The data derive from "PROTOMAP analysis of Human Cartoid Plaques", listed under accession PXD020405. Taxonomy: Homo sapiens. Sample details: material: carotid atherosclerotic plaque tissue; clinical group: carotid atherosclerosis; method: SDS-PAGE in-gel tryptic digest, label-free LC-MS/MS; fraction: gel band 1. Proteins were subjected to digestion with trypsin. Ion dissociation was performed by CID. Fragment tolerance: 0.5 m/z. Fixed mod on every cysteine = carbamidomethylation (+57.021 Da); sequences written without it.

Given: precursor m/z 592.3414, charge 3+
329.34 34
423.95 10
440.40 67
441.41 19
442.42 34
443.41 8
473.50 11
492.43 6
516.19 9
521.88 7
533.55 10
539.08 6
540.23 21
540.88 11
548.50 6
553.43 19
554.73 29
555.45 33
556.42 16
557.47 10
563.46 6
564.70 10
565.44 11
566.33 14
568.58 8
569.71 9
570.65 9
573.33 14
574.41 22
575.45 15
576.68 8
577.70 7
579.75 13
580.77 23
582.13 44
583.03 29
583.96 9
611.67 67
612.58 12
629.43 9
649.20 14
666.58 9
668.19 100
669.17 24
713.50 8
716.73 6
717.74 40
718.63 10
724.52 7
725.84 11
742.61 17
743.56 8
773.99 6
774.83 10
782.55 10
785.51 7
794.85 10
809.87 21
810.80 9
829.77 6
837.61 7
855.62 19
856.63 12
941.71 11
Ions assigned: 440.40 is y4 | 553.43 is y5 +L | 666.58 is y6 +L | 649.20 is y11(2+) | 717.74 is y12(2+) +H | 773.99 is y13(2+) +L | 423.95 is b8(2+) | 473.50 is b9(2+) +V | 554.73 is b10(2+) +Y | 611.67 is b11(2+) +L | 668.19 is b12(2+) +L | 716.73 is b13(2+) +P | 713.50 is b7-H2O | 441.41 is y4 isotope
What it could be: {"GVALHRPDVYLLPPAR with an M+1 precursor": "90%", "EVLVLGLDGAGKSTFLR": "5%"}
More than one sequence is compatible with the scan.
Monoisotopic mass: 1773.0050 Da; Explained intensity: 37%; Precursor neutral mass: 1774.002 Da (M+1 peak)